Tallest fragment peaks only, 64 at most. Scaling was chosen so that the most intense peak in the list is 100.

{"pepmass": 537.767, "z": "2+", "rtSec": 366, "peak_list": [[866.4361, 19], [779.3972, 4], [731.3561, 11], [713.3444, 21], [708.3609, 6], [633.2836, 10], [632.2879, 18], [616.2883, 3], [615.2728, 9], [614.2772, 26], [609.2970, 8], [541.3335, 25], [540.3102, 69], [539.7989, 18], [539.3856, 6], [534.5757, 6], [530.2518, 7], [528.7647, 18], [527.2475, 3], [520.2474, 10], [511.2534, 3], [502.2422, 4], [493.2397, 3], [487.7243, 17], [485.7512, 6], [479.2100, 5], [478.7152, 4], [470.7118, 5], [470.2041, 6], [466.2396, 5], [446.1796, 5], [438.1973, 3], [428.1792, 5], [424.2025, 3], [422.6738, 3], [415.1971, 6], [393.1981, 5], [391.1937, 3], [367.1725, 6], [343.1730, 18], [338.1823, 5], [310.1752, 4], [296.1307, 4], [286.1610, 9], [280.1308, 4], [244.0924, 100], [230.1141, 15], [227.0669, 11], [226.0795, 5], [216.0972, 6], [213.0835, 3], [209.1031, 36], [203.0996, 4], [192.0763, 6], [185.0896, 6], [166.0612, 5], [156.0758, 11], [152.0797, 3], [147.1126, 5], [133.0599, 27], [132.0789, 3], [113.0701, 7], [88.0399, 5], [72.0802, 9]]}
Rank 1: AHSAVAAEYR, 99%
Monoisotopic mass: 1073.5254 Da
Matched intensity: 19%
Backbone bonds with an ion: 6 of 9
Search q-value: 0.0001
Protein match: Large ribosomal subunit protein uL10 (rplJ, G4STN0)
Taxon: Methylotuvimicrobium alcaliphilum
Stretches of unproven order: A6-E8, Y9-R10
Peak labels:
imm(V)	72.0802
b2	209.1031
b3	296.1307
y2	338.1823
b4	367.1725
b5	466.2396
y9-18(2+)	493.2397
y9(2+)	502.2422
y4-18	520.2474
precursor-18(2+)	528.7647
y5	609.2970
y6	708.3609
y7	779.3972
y8	866.4361

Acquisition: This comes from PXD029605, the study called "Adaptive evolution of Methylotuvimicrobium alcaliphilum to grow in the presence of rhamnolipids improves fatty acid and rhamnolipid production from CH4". Material from Methylotuvimicrobium alcaliphilum 20Z was analysed. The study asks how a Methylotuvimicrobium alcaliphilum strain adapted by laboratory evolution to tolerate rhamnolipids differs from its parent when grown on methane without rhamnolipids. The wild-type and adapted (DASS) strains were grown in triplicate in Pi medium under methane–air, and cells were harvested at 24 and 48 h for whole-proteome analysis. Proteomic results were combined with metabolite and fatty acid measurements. Recorded for this sample: material: cells; medium: Pi medium with methane. The sample was digested using trypsin. The data come from 6550 iFunnel Q-TOF LC/MS.